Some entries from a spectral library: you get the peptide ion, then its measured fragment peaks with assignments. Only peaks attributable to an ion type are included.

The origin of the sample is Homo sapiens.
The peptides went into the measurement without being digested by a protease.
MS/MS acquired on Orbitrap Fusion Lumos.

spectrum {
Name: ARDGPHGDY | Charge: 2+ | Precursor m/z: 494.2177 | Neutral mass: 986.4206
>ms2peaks
110.072 0.032 <H immonium>
136.076 0.014 <Y immonium>
182.082 0.051 <y(1)>
297.109 0.014 <y(2)>
343.174 0.033 <b(3)>
354.131 0.011 <y(3)>
400.195 0.026 <b(4)>
491.190 0.020 <y(4)>
497.248 0.031 <b(5)>
606.313 0.278 <a(6)>
634.308 0.341 <b(6)>
645.265 0.019 <y(6)>
663.334 0.047 <a(7)>
691.328 0.147 <b(7)>
760.293 0.024 <y(7)>
806.357 0.457 <b(8)>
987.431 1.000 <prec>
}
Probability: 99%